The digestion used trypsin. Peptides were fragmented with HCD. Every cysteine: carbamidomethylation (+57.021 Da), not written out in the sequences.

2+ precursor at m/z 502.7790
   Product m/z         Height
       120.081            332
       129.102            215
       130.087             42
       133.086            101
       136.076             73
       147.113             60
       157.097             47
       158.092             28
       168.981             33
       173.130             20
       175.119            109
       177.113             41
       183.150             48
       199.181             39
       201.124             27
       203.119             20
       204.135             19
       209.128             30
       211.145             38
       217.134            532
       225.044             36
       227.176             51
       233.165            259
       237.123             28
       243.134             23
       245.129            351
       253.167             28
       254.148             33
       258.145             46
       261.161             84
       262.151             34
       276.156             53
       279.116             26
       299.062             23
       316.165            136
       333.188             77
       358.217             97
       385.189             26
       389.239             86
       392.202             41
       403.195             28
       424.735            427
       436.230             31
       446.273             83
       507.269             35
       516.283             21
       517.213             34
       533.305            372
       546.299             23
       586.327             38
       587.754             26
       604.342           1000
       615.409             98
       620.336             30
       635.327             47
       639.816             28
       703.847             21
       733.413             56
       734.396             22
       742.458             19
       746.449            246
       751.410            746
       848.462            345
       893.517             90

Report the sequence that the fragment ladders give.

The uncharged mass of the precursor at m/z 502.7790 (2+) is 1003.543 Da.

y series, C-terminal end first, starting from the mass of water plus a proton (19.018):
y1 175.119: +156.101 = R
y2 262.151: +87.032 = S
y3 333.188: +71.037 = A
y4 446.273: +113.085 = L/I
y5 533.305: +87.032 = S
y6 604.342: +71.037 = A
y7 751.410: +147.068 = F
y8 848.462: +97.052 = P
MH+ minus the last y ion: 156.09 = a gap that fits R, or G + V (order open)

b-ion series, N-terminus onward, starting at 1.007 (a proton):
b(n) 157.097: +156.090 = a gap that fits R, or G + V (order open)
b(n) 254.148: +97.051 = P

So far the sequence reads {156.090}PFASLASR, with masses in place of the unread parts. L is written for L/I.

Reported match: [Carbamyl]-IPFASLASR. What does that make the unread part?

- [Carbamyl]-I: calculated 156.090, observed 156.090
Whole peptide: calculated 1003.545 Da, measured 1003.543.

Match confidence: near certain, 99%
Identified fragments: 175.119 y_1 | 262.151 y_2 | 333.188 y_3 | 446.273 y_4 | 533.305 y_5 | 604.342 y_6 | 751.410 y_7 | 848.462 y_8 | 424.735 y_8^2 | 157.097 b_1 | 254.148 b_2 | 158.092 y_1-NH3 | 316.165 y_3-NH3 | 516.283 y_5-NH3 | 586.327 y_6-H2O | 129.102 a_1 | 173.130 int(SL-CO) | 201.124 int(SL) | 217.134 int(PF-CO) | 245.129 int(PF) | 403.195 int(PFAS) | 120.081 imm F